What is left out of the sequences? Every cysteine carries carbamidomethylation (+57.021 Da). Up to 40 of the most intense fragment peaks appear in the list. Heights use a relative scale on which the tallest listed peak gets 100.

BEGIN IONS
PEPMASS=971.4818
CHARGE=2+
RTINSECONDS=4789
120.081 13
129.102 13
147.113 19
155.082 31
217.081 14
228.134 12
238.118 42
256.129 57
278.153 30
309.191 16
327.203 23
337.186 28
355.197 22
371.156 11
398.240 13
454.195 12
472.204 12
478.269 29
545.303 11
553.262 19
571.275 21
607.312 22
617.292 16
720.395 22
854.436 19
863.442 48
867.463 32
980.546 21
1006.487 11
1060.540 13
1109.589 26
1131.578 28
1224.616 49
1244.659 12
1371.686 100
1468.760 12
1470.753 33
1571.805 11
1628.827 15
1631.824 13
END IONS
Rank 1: TDPGTIFDELFLDTVMK (90%)
Modifications: none; Formula: C88H136N18O29S; Monoisotopic mass: 1940.9441 Da; Matched intensity: 40%; Backbone bonds with an ion: 7 of 16; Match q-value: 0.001; Precursor neutral mass: 1940.949 Da; Order not shown by the fragments: T1-D2, I6-D13, T14-V15
What each peak is:
internal PGT 256.129
y15^2 863.442
internal PGT-18 238.118
y12 1470.753
y2 278.153
y4 478.269
y15-18^2 854.436
y1 147.113
y14 1628.827
b2 217.081
y1-18 129.102
F immonium 120.081
b5 472.204
b5-18 454.195
y13 1571.805
b4 371.156
Probably co-isolated: LGVQLVGLSVDSIYSHIAWLTDIEQR/3 at m/z 971.52, with b4 398.240, y4 545.303, y8 1060.540, y9 1131.578, y10 1244.659, y12 1468.760, y13 1631.824

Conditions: The sample was digested using trypsin. The instrument in this experiment was Orbitrap Exploris 480; ions were fragmented by HCD.